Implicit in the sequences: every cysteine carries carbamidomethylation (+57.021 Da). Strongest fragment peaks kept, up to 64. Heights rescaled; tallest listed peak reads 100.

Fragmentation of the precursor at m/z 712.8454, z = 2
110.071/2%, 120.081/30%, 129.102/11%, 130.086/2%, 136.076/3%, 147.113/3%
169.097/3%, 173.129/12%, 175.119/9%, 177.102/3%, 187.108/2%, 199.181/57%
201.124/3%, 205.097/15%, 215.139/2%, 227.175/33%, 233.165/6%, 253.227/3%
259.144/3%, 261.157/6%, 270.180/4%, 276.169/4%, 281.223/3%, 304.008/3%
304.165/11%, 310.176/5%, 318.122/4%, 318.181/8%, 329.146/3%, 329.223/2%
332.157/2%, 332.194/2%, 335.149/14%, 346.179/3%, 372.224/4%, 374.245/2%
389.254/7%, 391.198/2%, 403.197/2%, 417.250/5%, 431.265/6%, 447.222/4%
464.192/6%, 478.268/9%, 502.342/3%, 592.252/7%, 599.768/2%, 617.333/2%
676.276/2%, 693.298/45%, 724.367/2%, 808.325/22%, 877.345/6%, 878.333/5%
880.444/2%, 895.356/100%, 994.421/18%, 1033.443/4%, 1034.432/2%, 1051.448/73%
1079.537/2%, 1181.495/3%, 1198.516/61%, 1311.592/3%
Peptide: LLFGVSDTQECR
Probability: 0.99
Lower-ranked matches: nothing close
Mods: only the fixed ones
Molecular formula: C60H97N17O21S
Calculated mass: 1423.6766 Da
Precursor mass error: -0.2 ppm
Bonds covered: 11 of 11
Matched peaks:
120.081: Imm-F
169.097: internal VS-H2O
175.119: y1
177.102: internal FG-CO
187.108: internal VS
199.181: a2
205.097: internal FG
227.175: b2
233.165: internal LF-CO
261.157: internal LF
304.165: internal FGV
318.122: y2-NH3
318.181: internal LFG
335.149: y2
374.245: b3
391.198: internal FGVS
417.250: internal LFGV
431.265: b4
464.192: y3
592.252: y4
676.276: y5-NH3
693.298: y5
808.325: y6
877.345: y7-H2O
878.333: y7-NH3
895.356: y7
994.421: y8
1033.443: y9-H2O
1051.448: y9
1181.495: y10-NH3
1198.516: y10
1311.592: y11

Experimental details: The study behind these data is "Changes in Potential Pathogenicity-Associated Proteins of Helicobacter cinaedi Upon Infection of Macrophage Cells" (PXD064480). The sample was taken from Helicobacter cinaedi CCUG 18818 = ATCC BAA-847. Bacterial cells lysed in SDS/urea, reduced with DTT, alkylated with iodoacetamide, trypsin digested, StageTip desalted; nanoLC on 50 cm C18 column, Q Exactive HF-X DDA top-15 HCD; Mascot and X! Tandem search. Recorded for this sample: strain: ATCC BAA-847. The proteins had been digested by trypsin.